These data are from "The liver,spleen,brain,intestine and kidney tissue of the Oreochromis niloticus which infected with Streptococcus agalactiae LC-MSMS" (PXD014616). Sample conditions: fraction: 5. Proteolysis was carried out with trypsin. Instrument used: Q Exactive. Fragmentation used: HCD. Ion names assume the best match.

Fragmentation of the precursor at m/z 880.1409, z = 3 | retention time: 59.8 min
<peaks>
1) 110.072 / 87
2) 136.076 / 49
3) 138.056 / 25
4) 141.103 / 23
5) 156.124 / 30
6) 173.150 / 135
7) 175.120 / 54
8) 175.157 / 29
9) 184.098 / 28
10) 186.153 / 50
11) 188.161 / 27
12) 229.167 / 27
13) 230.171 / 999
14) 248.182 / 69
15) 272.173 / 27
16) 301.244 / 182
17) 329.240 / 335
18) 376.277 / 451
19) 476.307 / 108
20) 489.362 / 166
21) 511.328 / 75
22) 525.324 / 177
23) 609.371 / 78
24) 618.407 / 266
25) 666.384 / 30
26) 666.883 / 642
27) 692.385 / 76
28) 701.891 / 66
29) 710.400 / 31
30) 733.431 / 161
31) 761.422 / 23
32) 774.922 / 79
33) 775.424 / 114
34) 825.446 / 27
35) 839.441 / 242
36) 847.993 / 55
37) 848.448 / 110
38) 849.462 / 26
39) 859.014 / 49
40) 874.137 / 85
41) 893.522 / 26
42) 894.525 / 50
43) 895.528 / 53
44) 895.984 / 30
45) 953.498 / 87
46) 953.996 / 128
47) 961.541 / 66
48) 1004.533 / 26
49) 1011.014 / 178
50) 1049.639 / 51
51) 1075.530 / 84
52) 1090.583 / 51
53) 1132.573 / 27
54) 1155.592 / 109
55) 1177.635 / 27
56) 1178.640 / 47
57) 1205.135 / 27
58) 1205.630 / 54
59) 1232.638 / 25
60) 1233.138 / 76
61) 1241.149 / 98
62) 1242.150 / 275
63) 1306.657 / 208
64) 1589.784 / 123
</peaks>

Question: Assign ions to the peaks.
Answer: 376.28 y1+ +K(+229.16), 489.36 y2+ +I, 618.41 y3+ +E, 733.43 y4+ +D, 848.45 y5+ +D, 961.54 y6+ +L, 1090.58 y7+ +E, 1306.66 y9+ +SE, 1589.78 y12+ +PAD, 1155.59 y16++, 329.24 b1+ +(+229.16)-V, 476.31 b2+ +F, 692.39 b4+ +SE, 1049.64 b5+ +K(+229.16), 525.32 b5++, 609.37 b7++ +PA, 666.88 b8++ +D, 710.40 b9++ +S, 774.92 b10++ +E, 839.44 b11++ +E, 895.98 b12++ +L, 953.50 b13++ +D, 1011.01 b14++ +D, 1075.53 b15++ +E, 701.89 b9-NH3++, 301.24 a1+, 874.14 prec-H2O+++, 230.17 intact tag, 775.42 b10++ isotope, 954.00 b13++ isotope

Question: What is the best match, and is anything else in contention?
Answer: (+229.16)-VFSEK(+229.16)PADSEELDDEIK(+229.16)
Match confidence: 99%